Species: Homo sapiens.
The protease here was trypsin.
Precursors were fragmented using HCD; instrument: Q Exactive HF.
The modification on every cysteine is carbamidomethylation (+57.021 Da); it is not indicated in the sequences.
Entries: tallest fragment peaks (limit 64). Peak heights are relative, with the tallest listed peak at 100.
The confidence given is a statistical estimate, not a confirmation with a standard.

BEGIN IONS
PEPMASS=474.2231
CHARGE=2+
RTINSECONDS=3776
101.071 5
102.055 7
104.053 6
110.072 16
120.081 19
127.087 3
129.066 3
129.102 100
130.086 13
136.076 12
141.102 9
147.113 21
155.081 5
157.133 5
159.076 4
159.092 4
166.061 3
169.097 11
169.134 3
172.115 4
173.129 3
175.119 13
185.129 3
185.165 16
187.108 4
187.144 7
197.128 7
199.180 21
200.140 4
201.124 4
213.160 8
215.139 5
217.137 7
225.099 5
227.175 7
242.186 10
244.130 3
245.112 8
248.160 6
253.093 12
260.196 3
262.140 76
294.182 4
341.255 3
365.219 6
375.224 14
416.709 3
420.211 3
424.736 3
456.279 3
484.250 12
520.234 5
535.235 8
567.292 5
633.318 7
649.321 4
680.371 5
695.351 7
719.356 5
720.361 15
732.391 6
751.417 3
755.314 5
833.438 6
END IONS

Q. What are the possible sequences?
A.
* DHGASWFK - secure

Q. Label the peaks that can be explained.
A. 110.072 imm. H, 120.081 imm. F, 129.102 y1-18, 130.086 y1-17, 147.113 y1, 159.092 imm. W, 225.099 a2, 253.093 b2, 294.182 y2, 416.709 y7(2+), 567.292 y4, 695.351 y6

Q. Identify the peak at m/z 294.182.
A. m/z 294.182 represents y2, namely the last 2 residues (FK), charge 1+.